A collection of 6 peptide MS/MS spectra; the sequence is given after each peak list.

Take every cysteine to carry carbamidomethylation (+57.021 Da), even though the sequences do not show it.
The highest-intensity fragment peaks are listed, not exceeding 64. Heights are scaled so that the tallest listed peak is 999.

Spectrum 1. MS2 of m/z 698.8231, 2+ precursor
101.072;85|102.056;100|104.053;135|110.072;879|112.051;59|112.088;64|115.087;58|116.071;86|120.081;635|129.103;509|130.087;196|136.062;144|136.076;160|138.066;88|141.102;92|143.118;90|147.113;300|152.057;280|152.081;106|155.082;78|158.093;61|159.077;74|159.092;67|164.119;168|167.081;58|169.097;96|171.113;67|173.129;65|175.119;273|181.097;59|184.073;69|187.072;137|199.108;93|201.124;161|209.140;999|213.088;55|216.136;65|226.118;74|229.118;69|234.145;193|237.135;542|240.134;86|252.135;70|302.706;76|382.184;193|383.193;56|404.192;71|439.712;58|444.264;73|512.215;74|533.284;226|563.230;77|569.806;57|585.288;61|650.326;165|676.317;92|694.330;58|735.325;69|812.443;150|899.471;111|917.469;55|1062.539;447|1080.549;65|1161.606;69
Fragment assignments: H immonium = 110.072 | R-NH3 immonium = 112.088 | F immonium = 120.081 | Y immonium = 136.076 | y1-NH3 = 158.093 | y1 = 175.119 | a2 = 209.140 | b2 = 237.135 | b3-H2O = 382.184 | y4 = 533.284 | y7-H3PO4 = 812.443 | y8-H3PO4 = 899.471 | y9-H3PO4 = 1062.539 | y10-H3PO4 = 1161.606
Ranked matches:
#1 HVYSPLS(ph)PNFR [highly likely]
#2 HVYS(ph)PLSPNFR [less likely]
The fragments leave the site open.
Modifications: phosphorylation on S7; Chemical formula: C61H90N17O19P; Mass error: -1.4 ppm; Source protein: Uncharacterized protein (NCU01944, Q7SDZ2)

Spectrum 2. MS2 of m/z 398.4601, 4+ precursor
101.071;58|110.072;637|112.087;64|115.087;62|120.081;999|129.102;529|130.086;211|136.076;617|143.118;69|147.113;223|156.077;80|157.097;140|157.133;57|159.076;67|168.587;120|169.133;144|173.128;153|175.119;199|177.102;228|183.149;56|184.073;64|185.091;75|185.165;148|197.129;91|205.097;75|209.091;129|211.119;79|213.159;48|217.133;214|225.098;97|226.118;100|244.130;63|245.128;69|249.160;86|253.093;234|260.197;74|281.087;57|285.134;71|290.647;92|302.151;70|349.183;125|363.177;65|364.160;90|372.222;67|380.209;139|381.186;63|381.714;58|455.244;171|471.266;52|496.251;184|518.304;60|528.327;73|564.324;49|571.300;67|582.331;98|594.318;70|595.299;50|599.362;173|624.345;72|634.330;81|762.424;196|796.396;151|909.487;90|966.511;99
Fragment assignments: Q immonium = 101.071 | H immonium = 110.072 | R-NH3 immonium = 112.087 | F immonium = 120.081 | y1-H2O = 129.102 | y1-NH3 = 130.086 | Y immonium = 136.076 | y1 = 147.113 | int. FG-CO = 177.102 | int. FG = 205.097 | int. PF-CO = 217.133 | int. DH-CO = 225.098 | b2-H2O = 226.118 | b2 = 244.130 | int. PF = 245.128 | int. DH = 253.093 | int. PFG = 302.151 | b3-H2O = 363.177 | b3-NH3 = 364.160 | y3 = 372.222 | b3 = 381.186 | y6^2+ = 381.714 | y7^2+ = 455.244 | y4 = 528.327 | y5-NH3 = 582.331 | y5 = 599.362 | y6 = 762.424 | y7 = 909.487 | y8 = 966.511
Ranked matches:
#1 KDHPFGFYARPQK [almost certain]
Modifications: none; Chemical formula: C75H107N21O18; Mass error: +0.6 ppm; Source protein: SUMO-conjugating enzyme UBC9 (NCU04302, Q1K772)

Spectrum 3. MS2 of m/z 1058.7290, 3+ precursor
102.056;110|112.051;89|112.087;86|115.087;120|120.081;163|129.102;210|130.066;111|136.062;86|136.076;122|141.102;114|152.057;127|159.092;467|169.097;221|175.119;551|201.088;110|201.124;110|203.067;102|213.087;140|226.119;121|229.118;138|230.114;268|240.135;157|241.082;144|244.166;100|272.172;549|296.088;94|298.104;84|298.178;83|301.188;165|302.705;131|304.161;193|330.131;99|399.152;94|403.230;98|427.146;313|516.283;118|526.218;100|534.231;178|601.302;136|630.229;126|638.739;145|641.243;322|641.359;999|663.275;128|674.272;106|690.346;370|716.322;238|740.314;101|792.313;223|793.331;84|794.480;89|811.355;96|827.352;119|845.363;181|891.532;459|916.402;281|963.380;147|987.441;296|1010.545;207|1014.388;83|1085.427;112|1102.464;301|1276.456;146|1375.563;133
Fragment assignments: E immonium = 102.056 | R-NH3 immonium = 112.087 | F immonium = 120.081 | W immonium = 159.092 | y1 = 175.119 | y2 = 304.161 | y3 = 403.230 | b4 = 534.231 | y5-H3PO4 = 601.302 | b11-H3PO4^2+ = 638.739 | b5 = 663.275 | y6-H3PO4 = 716.322 | b6 = 792.313 | y7-H3PO4 = 845.363 | y8-H3PO4 = 916.402 | b8 = 963.380 | y9-H3PO4 = 987.441 | y8 = 1014.388 | y9 = 1085.427 | y10-H3PO4 = 1102.464 | b11-H3PO4 = 1276.456
Ranked matches:
#1 RFDDEEGNES(ph)DVLDSWDAAEDS(ph)EVER [almost certain]
Modifications: phosphorylation on S10 and phosphorylation on S22; Chemical formula: C123H182N34O61P2; Mass error: -0.3 ppm; Source protein: Eukaryotic translation initiation factor 3 subunit J (hcr-1, Q7S931)

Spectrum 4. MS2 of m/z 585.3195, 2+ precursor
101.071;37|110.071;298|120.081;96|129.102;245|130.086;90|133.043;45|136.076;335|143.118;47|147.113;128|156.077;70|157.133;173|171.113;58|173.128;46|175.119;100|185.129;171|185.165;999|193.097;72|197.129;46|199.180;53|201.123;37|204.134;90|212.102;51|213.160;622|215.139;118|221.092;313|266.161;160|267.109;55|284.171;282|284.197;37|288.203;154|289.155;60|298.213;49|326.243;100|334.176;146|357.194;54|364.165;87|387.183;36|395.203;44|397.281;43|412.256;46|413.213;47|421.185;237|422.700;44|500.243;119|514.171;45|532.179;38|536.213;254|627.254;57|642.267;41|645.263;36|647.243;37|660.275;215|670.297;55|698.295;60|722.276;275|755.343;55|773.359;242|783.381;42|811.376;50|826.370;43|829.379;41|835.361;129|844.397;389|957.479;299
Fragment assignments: H immonium = 110.071 | y1-H2O = 129.102 | y1-NH3 = 130.086 | C(cam) immonium = 133.043 | y1 = 147.113 | int. IA-CO = 157.133 | int. IA = 185.129 | a2 = 185.165 | b2 = 213.160 | y2-H2O = 266.161 | int. EH = 267.109 | y2 = 284.171 | int. VIA = 284.197 | int. IAL = 298.213 | b3 = 326.243 | y6^2+ = 387.183 | y3-H2O = 395.203 | b4 = 397.281 | y3 = 413.213 | y7^2+ = 422.700 | y4 = 500.243 | int. CSEH = 514.171 | y5-H2O = 642.267 | y5 = 660.275 | y6-H2O = 755.343 | y6 = 773.359 | y7 = 844.397 | y8 = 957.479
Ranked matches:
#1 LVIALCSEHK [almost certain]
Modifications: only the fixed ones; Chemical formula: C51H88N14O15S; Mass error: -2.5 ppm; Source protein: 40S ribosomal protein S12 (NCU06432, Q7RV74)

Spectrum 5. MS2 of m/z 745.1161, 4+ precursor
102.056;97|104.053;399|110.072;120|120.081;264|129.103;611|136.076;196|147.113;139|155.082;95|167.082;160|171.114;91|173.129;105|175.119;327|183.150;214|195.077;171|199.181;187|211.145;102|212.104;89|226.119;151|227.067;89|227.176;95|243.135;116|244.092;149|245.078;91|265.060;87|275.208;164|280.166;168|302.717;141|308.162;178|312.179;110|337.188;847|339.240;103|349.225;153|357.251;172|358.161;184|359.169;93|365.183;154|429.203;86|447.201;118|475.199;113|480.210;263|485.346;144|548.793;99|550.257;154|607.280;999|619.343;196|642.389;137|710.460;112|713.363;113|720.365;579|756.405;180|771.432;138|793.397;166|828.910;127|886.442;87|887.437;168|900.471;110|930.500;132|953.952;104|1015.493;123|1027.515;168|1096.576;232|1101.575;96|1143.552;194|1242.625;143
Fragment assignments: E immonium = 102.056 | y1 = 175.119 | int. IED = 358.161 | y3-NH3 = 359.169 | int. PS(ph)PI = 475.199 | y11-H3PO4^2+ = 548.793 | y5 = 550.257 | y6 = 607.280 | b6 = 642.389 | y7 = 720.365 | b7 = 771.432 | b8 = 900.471 | y9 = 930.500 | b9 = 1015.493 | y11-H3PO4 = 1096.576 | b10 = 1143.552 | b11 = 1242.625
Ranked matches:
#1 KLETGLEEDQVIIEDAPS(ph)PIIGSSNSR [highly likely]
Modifications: phosphorylation on S18; Chemical formula: C123H206N33O50P; Mass error: +0.8 ppm; Source protein: AMP-activated protein kinase glycogen-binding domain-containing protein (NCU06247, Q7SBR0)

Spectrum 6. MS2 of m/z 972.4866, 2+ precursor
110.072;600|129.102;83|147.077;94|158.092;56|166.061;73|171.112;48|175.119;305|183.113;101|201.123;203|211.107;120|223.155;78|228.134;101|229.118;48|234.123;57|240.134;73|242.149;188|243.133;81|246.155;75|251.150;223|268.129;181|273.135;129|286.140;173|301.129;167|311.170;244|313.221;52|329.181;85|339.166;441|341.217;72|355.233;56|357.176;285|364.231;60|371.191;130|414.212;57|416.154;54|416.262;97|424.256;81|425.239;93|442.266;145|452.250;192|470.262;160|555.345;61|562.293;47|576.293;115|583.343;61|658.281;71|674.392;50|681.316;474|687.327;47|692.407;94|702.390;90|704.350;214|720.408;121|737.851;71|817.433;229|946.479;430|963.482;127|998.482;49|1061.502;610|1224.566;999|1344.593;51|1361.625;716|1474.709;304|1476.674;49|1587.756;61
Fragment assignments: H immonium = 110.072 | y1-NH3 = 158.092 | int. GL = 171.112 | y1 = 175.119 | a2 = 201.123 | b2-H2O = 211.107 | int. LH-CO = 223.155 | int. VGA = 228.134 | b2 = 229.118 | int. IQ = 242.149 | int. EI = 243.133 | y2 = 246.155 | int. LH = 251.150 | b3-H2O = 268.129 | int. HY-CO = 273.135 | b3 = 286.140 | int. HY = 301.129 | a4 = 329.181 | b4-H2O = 339.166 | int. VGAL = 341.217 | int. GALL = 355.233 | b4 = 357.176 | int. LLH = 364.231 | int. EIQ = 371.191 | int. LHY = 414.212 | int. HYD = 416.154 | y4 = 416.262 | a5 = 442.266 | b5-H2O = 452.250 | b5 = 470.262 | y5 = 576.293 | b6 = 583.343 | y11^2+ = 681.316 | y6-NH3 = 687.327 | a7 = 692.407 | b7-H2O = 702.390 | y6 = 704.350 | b7 = 720.408 | y12^2+ = 737.851 | y7 = 817.433 | y8 = 946.479 | parent-H2O^2+ = 963.482 | b9 = 998.482 | y9 = 1061.502 | y10 = 1224.566 | y11-NH3 = 1344.593 | y11 = 1361.625 | y12 = 1474.709
Ranked matches:
#1 EVGALLHYDEIQCGLAR [almost certain]
Modifications: only the fixed ones; Chemical formula: C84H134N24O27S; Mass error: +0.8 ppm; Source protein: Acetylornithine aminotransferase, mitochondrial (arg-8, Q9P3I3)

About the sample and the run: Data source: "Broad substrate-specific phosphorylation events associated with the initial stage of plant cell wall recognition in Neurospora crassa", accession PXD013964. Taxonomy: Neurospora crassa. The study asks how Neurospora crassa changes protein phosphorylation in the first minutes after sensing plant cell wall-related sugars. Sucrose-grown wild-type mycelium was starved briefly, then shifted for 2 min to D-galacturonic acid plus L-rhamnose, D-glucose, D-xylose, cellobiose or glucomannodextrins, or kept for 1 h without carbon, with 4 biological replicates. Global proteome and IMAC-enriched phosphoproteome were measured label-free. Enzyme used for proteolysis: trypsin. For these measurements the instrument was Q Exactive.